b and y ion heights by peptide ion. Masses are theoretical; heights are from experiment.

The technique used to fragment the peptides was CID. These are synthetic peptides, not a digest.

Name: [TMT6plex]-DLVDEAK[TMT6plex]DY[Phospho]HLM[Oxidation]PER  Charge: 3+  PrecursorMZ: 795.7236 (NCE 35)
345.197:0.09 b(1)
401.214:0.17 y(3)
458.281:0.04 b(2)
548.250:0.05 y(4)
557.350:0.07 b(3)
578.728:0.01 y(8)^2+
615.361:0.10 b(7)^2+
661.334:0.04 y(5)
672.377:1.00 b(4)
757.357:0.58 y(9)^2+
801.419:0.05 b(5)
857.397:0.19 y(11)^2+
862.918:0.10 b(10)^2+
872.456:0.03 b(6)
914.911:0.01 y(12)^2+
919.461:0.19 b(11)^2+
964.445:0.03 y(13)^2+
992.978:0.24 b(12)^2+
1020.987:0.12 y(14)^2+
1041.422:0.20 y(7)
1106.026:0.16 b(14)^2+
1156.449:0.04 y(8)
1344.741:0.03 b(8)

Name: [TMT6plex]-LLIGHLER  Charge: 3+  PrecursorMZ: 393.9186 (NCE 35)
175.119:0.15 y(1)
277.656:0.74 y(4)^2+
304.162:0.30 y(2)
306.167:0.47 y(5)^2+
343.254:0.11 b(1)
362.709:0.06 y(6)^2+
382.255:0.73 b(5)^2+
417.246:1.00 y(3)
419.251:0.03 y(7)^2+
438.797:0.22 b(6)^2+
456.338:0.79 b(2)
503.318:0.16 b(7)^2+
554.305:0.23 y(4)
569.422:0.32 b(3)
611.326:0.43 y(5)
626.444:0.80 b(4)
763.503:0.05 b(5)

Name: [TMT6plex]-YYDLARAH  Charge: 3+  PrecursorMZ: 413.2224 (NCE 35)
156.077:0.16 y(1)
227.114:0.09 y(2)
284.172:0.94 y(5)^2+
341.685:0.09 y(6)^2+
383.215:0.22 y(3)
393.234:0.14 b(1)
454.252:0.81 y(4)
506.277:0.39 b(6)^2+
541.795:0.37 b(7)^2+
556.297:0.22 b(2)
567.336:0.13 y(5)
671.324:1.00 b(3)
682.363:0.05 y(6)
784.408:0.07 b(4)

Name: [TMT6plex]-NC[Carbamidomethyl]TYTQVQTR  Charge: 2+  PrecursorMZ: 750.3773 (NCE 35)
276.167:0.06 y(2)
316.180:0.12 y(5)^2+
344.213:0.32 b(1)
404.225:0.12 y(3)
503.294:0.20 y(4)
504.244:0.33 b(2)
605.291:0.47 b(3)
631.352:0.19 y(5)
732.400:0.62 y(6)
768.355:0.55 b(4)
869.402:0.37 b(5)
895.463:0.45 y(7)
996.511:0.49 y(8)
997.461:1.00 b(6)
1096.529:0.74 b(7)
1156.542:0.54 y(9)
1224.588:0.38 b(8)
1325.636:0.22 b(9)

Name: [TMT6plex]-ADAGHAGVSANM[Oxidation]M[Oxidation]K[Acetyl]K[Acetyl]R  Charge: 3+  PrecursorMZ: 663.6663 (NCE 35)
301.207:0.03 b(1)
331.686:0.03 y(4)^2+
341.180:0.57 b(5)^2+
345.224:0.07 y(2)
376.698:0.60 b(6)^2+
405.209:0.93 b(7)^2+
416.234:0.35 b(2)
454.743:1.00 b(8)^2+
462.225:0.09 y(6)^2+
487.271:0.07 b(3)
497.744:0.08 y(7)^2+
498.259:0.44 b(9)^2+
515.330:0.16 y(3)
533.778:0.21 b(10)^2+
541.260:0.19 y(8)^2+
544.293:0.43 b(4)
590.799:0.58 b(11)^2+
619.305:0.28 y(10)^2+
654.824:0.35 y(11)^2+
681.352:0.44 b(5)
723.353:0.07 y(12)^2+
737.834:0.09 b(13)^2+
752.389:0.12 b(6)
787.382:0.27 y(14)^2+
809.401:0.28 y(5)
822.887:0.12 b(14)^2+
844.896:0.01 y(15)^2+
907.940:0.35 b(15)^2+
908.479:0.48 b(8)
923.444:0.43 y(6)
994.481:0.21 y(7)
995.511:0.08 b(9)
1066.548:0.02 b(10)
1081.513:0.49 y(8)
1180.581:0.06 y(9)
1237.603:0.15 y(10)
1308.640:0.04 y(11)

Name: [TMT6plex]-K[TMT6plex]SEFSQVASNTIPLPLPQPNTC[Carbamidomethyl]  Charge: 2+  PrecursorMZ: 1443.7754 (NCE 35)
491.192:0.24 y(4)
587.428:0.02 b(1)
619.250:0.01 y(5)
716.303:0.53 y(6)
803.503:0.03 b(3)
819.449:0.03 b(11)^2+
829.387:0.02 y(7)
875.991:0.08 b(12)^2+
924.517:0.01 b(13)^2+
926.440:0.44 y(8)
950.571:0.02 b(4)
981.059:0.07 b(14)^2+
1029.585:0.02 b(15)^2+
1037.603:0.01 b(5)
1039.524:0.03 y(9)
1086.127:0.07 b(16)^2+
1136.577:0.75 y(10)
1165.662:0.06 b(6)
1198.683:0.11 b(18)^2+
1249.661:0.07 y(11)
1264.730:0.15 b(7)
1335.767:0.13 b(8)
1350.709:0.03 y(12)
1354.755:0.04 b(21)^2+
1422.799:0.03 b(9)
1536.842:0.11 b(10)
1551.784:0.01 y(14)
1622.821:0.01 y(15)
1637.890:0.17 b(11)
1750.974:1.00 b(12)
1848.027:0.02 b(13)
1961.111:0.35 b(14)

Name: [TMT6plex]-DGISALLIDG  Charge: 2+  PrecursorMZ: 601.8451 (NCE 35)
304.150:0.15 y(3)
417.234:0.15 y(4)
515.303:0.18 b(3)
530.318:0.09 y(5)
673.372:0.12 b(5)
688.388:0.09 y(7)
786.456:0.58 b(6)
899.540:1.00 b(7)
1012.624:0.12 b(8)

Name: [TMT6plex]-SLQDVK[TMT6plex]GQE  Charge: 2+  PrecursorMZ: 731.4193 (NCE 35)
317.202:0.11 b(1)
430.286:0.10 b(2)
558.345:0.13 b(3)
565.353:0.46 b(6)^2+
573.322:0.01 y(8)^2+
593.863:0.16 b(7)^2+
657.893:0.62 b(8)^2+
673.372:1.00 b(4)
690.398:0.19 y(4)
772.440:0.13 b(5)
789.467:0.83 y(5)
904.494:0.17 y(6)
1032.552:0.11 y(7)
1129.698:0.01 b(6)
1145.636:0.09 y(8)

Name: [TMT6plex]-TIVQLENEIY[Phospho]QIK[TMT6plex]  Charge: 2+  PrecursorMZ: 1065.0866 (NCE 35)
331.218:0.17 b(1)
376.276:0.88 y(1)
444.302:0.54 b(2)
489.360:0.40 y(2)
543.370:0.64 b(3)
551.791:0.03 y(6)^2+
608.812:0.03 y(7)^2+
617.418:0.29 y(3)
671.429:1.00 b(4)
673.334:0.05 y(8)^2+
729.876:0.02 y(9)^2+
784.513:0.81 b(5)
793.905:0.09 y(10)^2+
843.439:0.09 y(11)^2+
860.448:0.65 y(4)
899.981:0.01 y(12)^2+
913.556:0.93 b(6)
973.532:0.58 y(5)
1027.599:0.71 b(7)
1102.575:0.04 y(6)
1156.641:0.65 b(8)
1216.618:0.93 y(7)
1269.725:0.51 b(9)
1345.660:0.32 y(8)
1458.744:0.59 y(9)
1512.755:0.20 b(10)
1586.803:0.03 y(10)
1640.813:0.19 b(11)
1685.871:0.42 y(11)
1753.897:0.48 b(12)
1798.955:0.07 y(12)

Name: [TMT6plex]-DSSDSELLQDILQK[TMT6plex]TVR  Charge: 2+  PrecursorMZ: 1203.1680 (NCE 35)
345.197:0.02 b(1)
432.229:0.02 b(2)
519.261:0.03 b(3)
601.377:0.02 y(8)^2+
634.288:0.49 b(4)
665.406:0.03 y(9)^2+
721.320:0.04 b(5)
721.948:0.04 y(10)^2+
732.493:0.08 y(4)
778.490:0.04 y(11)^2+
850.363:0.24 b(6)
860.552:0.12 y(5)
886.528:0.85 y(13)^2+
944.041:0.02 y(14)^2+
963.447:0.25 b(7)
973.636:0.23 y(6)
987.557:0.06 y(15)^2+
1016.054:0.09 b(14)^2+
1031.073:1.00 y(16)^2+
1066.578:0.06 b(15)^2+
1076.531:0.24 b(8)
1086.720:0.88 y(7)
1116.112:0.18 b(16)^2+
1204.589:0.02 b(9)
1319.616:0.63 b(10)
1329.805:0.34 y(9)
1432.700:0.16 b(11)
1442.889:0.16 y(10)
1545.785:0.10 b(12)
1555.973:0.24 y(11)
1673.843:0.06 b(13)
1685.016:0.08 y(12)
1772.048:0.56 y(13)
1887.075:0.05 y(14)
1974.107:0.04 y(15)

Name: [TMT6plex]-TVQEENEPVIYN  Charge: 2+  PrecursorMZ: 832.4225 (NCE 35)
296.124:0.21 y(2)
409.208:0.09 y(3)
558.345:0.04 b(3)
605.329:0.53 y(5)
687.387:0.05 b(4)
734.372:0.07 y(6)
816.430:0.14 b(5)
848.415:0.02 y(7)
930.473:0.09 b(6)
977.457:0.02 y(8)
1059.516:1.00 b(7)
1255.637:0.42 b(9)
1368.721:0.61 b(10)

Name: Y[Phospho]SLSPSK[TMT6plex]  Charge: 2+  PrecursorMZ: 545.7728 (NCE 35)
324.200:0.02 y(4)^2+
331.069:0.05 b(2)
376.276:0.06 y(1)
380.742:0.02 y(5)^2+
424.258:0.03 y(6)^2+
444.153:0.07 b(3)
463.308:0.03 y(2)
531.185:0.53 b(4)
560.361:1.00 y(3)
628.238:0.01 b(5)
647.393:0.30 y(4)
715.270:0.02 b(6)
760.477:0.03 y(5)
847.509:0.12 y(6)